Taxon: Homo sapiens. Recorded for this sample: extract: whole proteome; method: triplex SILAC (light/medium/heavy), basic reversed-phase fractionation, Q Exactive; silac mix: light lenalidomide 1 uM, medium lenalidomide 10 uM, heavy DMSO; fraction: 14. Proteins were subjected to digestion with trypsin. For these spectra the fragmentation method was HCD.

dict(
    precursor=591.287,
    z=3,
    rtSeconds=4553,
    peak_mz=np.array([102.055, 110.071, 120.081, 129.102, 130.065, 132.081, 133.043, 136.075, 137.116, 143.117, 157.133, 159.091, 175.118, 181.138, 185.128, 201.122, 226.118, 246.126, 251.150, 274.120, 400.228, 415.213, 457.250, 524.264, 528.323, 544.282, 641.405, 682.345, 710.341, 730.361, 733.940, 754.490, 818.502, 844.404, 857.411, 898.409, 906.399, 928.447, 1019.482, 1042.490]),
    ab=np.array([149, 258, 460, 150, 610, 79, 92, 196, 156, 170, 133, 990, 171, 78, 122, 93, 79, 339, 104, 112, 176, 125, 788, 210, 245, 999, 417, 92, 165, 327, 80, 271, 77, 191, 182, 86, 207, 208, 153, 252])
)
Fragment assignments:
y5: 544.28
Imm-W: 159.09
y4: 457.25
Imm-F: 120.08
a2: 246.13
y6: 730.36
Imm-H: 110.07
b8: 1042.49
b4: 524.26
b7: 928.45
y7: 844.40
b6: 857.41
y3: 400.23
y1: 175.12
b5: 710.34
b2: 274.12
LH internal: 251.15
a5: 682.35
a1: 133.04
y8-NH3: 898.41
PQ internal: 226.12
Candidate sequences:
1. C(cam)ILHWFANWSGPQR (secure, 99%)
Modifications: carbamidomethylation on C1
Elemental formula: C82H114N24O19S
Explained intensity: 64%
From protein: Uncharacterized protein C14orf119 (C14orf119, Q9NWQ9)
Residues: 41-54
Protein's organism: Homo sapiens